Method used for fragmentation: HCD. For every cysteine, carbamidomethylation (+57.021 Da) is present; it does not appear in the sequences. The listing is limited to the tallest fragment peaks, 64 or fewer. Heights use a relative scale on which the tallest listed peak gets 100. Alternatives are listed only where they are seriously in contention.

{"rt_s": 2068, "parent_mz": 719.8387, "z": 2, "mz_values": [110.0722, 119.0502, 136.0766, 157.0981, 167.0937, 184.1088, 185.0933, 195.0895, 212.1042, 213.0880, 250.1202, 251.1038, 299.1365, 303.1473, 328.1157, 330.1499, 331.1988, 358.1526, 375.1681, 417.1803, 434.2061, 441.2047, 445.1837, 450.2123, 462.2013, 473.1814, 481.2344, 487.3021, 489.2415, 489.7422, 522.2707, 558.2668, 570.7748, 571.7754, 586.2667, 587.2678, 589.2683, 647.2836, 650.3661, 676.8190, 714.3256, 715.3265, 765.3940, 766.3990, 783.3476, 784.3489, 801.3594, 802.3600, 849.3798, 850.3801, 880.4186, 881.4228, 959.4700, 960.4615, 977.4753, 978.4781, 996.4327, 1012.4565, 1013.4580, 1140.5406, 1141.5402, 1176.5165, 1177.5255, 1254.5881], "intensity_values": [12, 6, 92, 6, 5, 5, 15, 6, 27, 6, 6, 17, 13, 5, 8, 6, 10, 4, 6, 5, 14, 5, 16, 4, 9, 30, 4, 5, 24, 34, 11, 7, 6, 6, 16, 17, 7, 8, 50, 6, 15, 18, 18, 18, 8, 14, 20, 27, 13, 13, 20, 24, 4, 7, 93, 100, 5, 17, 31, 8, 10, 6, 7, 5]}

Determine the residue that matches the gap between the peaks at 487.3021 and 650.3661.
Subtraction gives 163.0640, which matches the residue mass of tyrosine (Y) (163.0633).

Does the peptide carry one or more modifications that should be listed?
None.

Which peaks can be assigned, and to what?
mz,ion
136.08,imm Y
157.10,a2
185.09,b2
299.14,b3
328.12,internal PDD
331.20,y3
375.17,internal PNY
434.21,a4
462.20,b4
487.30,y4
489.24,y8²⁺
570.77,y9²⁺
647.28,internal PDDYR
650.37,y5
765.39,y6
880.42,y7
959.47,y8-H2O
977.48,y8
978.48,y8+i
1140.54,y9
1141.54,y9+i
1254.59,y10

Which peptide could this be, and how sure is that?
SPNYPDDYRPSK 99%

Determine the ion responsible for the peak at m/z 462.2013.
m/z 462.2013 is labelled b4, which refers to the first 4 residues (SPNY), charge 1+.

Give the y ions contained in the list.
y3, y4, y5, y6, y7, y8, y9 and y10.

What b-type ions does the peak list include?
b2, b3 and b4.